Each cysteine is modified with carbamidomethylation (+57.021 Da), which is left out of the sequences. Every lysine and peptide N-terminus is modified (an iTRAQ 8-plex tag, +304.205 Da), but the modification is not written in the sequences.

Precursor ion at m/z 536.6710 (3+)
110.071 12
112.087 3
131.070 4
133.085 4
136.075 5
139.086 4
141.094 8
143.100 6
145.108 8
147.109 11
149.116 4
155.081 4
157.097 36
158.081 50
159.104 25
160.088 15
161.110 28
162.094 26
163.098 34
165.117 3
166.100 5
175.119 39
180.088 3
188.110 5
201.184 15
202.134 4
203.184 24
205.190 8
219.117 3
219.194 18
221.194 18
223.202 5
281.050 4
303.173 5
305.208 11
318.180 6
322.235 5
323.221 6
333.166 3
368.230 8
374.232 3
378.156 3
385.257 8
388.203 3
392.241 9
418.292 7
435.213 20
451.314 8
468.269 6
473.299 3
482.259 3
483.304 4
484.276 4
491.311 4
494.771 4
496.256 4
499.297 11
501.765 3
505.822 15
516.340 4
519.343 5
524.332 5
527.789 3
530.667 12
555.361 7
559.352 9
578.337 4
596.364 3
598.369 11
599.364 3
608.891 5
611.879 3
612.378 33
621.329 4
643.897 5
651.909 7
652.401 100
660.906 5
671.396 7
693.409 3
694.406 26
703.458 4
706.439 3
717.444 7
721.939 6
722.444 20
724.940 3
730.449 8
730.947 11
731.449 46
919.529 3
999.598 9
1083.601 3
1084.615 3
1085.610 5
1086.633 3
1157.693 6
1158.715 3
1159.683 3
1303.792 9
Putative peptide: SVSKVNPIR (prob. 99%)
Formula: C57[13C]14H126N20[15N]2O19
Precursor error: -4.2 ppm
Share of listed intensity explained: 30%
Cleavages seen: 8 of 8
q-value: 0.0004
Neutral mass: 1606.991 Da
Order not shown by the fragments: none
Explained peaks:
mz,ion
112.087,imm R-NH3
175.119,y1
368.230,y3-NH3
385.257,y3
392.241,b1
473.299,b2-H2O
491.311,b2
499.297,y4
505.822,b4++
530.667,precursor-H2O+++
555.361,b5++
559.352,y7++
578.337,b3
598.369,y5
608.891,y8++
612.378,b6++
651.909,b7-H2O++
652.401,b7-NH3++
660.906,b7++
717.444,b8++
1303.792,b7-NH3

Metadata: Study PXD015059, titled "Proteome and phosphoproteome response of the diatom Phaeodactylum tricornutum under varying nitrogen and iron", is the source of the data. This one is from Phaeodactylum tricornutum. Sample details: material: cells. The proteins had been digested by trypsin. Instrument of acquisition: LTQ Orbitrap Velos.